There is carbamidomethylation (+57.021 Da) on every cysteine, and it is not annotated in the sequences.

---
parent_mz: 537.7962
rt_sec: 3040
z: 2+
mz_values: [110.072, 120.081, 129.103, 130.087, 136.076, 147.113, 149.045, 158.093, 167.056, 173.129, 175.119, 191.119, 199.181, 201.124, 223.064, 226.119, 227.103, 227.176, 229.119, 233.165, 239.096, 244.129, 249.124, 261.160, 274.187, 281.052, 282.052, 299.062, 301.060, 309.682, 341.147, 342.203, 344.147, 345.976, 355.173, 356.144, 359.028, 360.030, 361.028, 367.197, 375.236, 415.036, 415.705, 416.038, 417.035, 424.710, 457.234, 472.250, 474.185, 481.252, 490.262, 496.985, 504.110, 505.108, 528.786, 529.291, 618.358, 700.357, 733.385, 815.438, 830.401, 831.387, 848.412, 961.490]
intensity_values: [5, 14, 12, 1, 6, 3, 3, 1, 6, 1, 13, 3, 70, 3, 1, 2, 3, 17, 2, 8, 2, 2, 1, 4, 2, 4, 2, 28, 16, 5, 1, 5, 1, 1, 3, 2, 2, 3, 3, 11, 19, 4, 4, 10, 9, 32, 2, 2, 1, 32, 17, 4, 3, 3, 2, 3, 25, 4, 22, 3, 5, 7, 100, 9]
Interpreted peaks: 175.119 y(1) +R | 274.187 y(2) +V | 375.236 y(3) +T | 490.262 y(4) +D | 618.358 y(5) +K | 309.682 y(5)^2 | 733.385 y(6) +D | 367.197 y(6)^2 | 848.412 y(7) +D | 424.710 y(7)^2 | 961.490 y(8) +I | 481.252 y(8)^2 | 227.176 b(2) +LI | 342.203 b(3) +D | 457.234 b(4) +D | 700.357 b(6) +KD | 158.093 y(1)-NH3 | 472.250 y(4)-H2O | 830.401 y(7)-H2O | 831.387 y(7)-NH3 | 415.705 y(7)-H2O^2 | 199.181 a(2) | 528.786 prec-H2O^2 | 173.129 internal TV-CO | 201.124 internal TV | 229.119 internal ID | 244.129 internal DK | 344.147 internal IDD | 474.185 internal DDKD | 529.291 prec-H2O^2 iso1
Proposed peptides:
#1 LIDDKDTVR | almost certain
Molecular formula: C45H79N13O17; Monoisotopic mass: 1073.5717 Da; Precursor error: +5.7 ppm; Matched intensity: 70%; Cleavages seen: 8 of 8; Protein match: 5'(3')-deoxyribonucleotidase, cytosolic type (NT5C, Q8TCD5); Location: 142-150; Organism: Homo sapiens; Measured neutral mass: 1073.578 Da; Order not shown by the fragments: none

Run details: This sample is of Homo sapiens origin. The fragmentation method was HCD.